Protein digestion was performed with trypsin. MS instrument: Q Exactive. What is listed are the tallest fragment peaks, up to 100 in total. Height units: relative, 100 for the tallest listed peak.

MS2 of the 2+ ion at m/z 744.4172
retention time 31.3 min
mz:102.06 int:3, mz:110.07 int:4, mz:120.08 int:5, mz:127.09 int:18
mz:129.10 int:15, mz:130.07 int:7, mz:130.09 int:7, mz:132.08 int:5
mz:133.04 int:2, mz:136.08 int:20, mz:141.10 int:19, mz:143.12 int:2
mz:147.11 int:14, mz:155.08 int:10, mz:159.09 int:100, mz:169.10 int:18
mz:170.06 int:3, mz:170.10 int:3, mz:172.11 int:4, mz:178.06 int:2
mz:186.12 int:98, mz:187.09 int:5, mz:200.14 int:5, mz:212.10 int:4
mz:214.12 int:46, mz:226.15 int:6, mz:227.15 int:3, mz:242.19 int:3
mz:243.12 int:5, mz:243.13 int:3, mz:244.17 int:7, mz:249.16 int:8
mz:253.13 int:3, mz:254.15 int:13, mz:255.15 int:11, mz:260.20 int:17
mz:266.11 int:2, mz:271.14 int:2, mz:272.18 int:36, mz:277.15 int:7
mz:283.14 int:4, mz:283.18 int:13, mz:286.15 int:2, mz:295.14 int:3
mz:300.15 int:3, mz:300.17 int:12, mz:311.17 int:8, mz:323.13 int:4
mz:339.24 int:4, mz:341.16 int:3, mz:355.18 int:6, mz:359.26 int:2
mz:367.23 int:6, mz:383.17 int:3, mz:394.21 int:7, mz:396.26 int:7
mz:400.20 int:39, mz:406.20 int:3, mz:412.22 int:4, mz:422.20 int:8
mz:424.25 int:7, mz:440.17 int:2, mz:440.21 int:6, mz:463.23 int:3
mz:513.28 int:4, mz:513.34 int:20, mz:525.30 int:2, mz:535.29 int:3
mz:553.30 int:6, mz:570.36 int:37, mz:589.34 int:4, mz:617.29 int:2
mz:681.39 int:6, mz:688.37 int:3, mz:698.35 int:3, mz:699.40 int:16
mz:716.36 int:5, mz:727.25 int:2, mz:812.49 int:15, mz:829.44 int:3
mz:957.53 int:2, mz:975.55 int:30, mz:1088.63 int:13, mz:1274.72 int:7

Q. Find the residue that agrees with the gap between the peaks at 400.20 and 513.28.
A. The gap is 113.08, which matches leucine or isoleucine (L/I), residue mass 113.08.

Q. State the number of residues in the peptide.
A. It has 13 residues.

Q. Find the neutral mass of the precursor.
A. 1486.820 Da, from (m/z − 1.00728) × 2.

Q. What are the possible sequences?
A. NVWIYLEGPGVIK
Match confidence: 99%

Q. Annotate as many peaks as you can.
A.
| m/z | ion |
|---|---|
| 147.11 | y(1) +K |
| 260.20 | y(2) +I |
| 359.26 | y(3) +V |
| 513.34 | y(5) +PG |
| 570.36 | y(6) +G |
| 699.40 | y(7) +E |
| 812.49 | y(8) +L |
| 975.55 | y(9) +Y |
| 1088.63 | y(10) +I |
| 1274.72 | y(11) +W |
| 214.12 | b(2) +NV |
| 400.20 | b(3) +W |
| 513.28 | b(4) +I |
| 129.10 | y(1)-H2O |
| 130.09 | y(1)-NH3 |
| 242.19 | y(2)-H2O |
| 681.39 | y(7)-H2O |
| 957.53 | y(9)-H2O |
| 383.17 | b(3)-NH3 |
| 186.12 | a(2) |
| 127.09 | internal GP-CO |
| 155.08 | internal GP |
| 212.10 | internal GPG |
| 243.13 | internal LE |
| 249.16 | internal IY-CO |
| 254.15 | internal PGV |
| 272.18 | internal WI-CO |
| 277.15 | internal IY |
| 286.15 | internal VW |
| 300.15 | internal LEG |
| 300.17 | internal WI |
| 311.17 | internal GPGV |
| 367.23 | internal PGVI |
| 406.20 | internal YLE |
| 463.23 | internal WIY |
| 102.06 | imm E |
| 136.08 | imm Y |
| 159.09 | imm W |

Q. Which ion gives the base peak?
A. The ion observed at m/z 159.09 is imm W. It represents the immonium ion of tryptophan.

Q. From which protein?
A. Coagulation factor XIII A chain (F13A1, F6UZI2), residues 663 to 675.

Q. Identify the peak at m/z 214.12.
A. The peak at m/z 214.12 is the ion b(2), which here means the first 2 residues (NV), charge 1+.

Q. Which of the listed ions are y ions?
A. y1, y2, y3, y5, y6, y7, y8, y9, y10 and y11.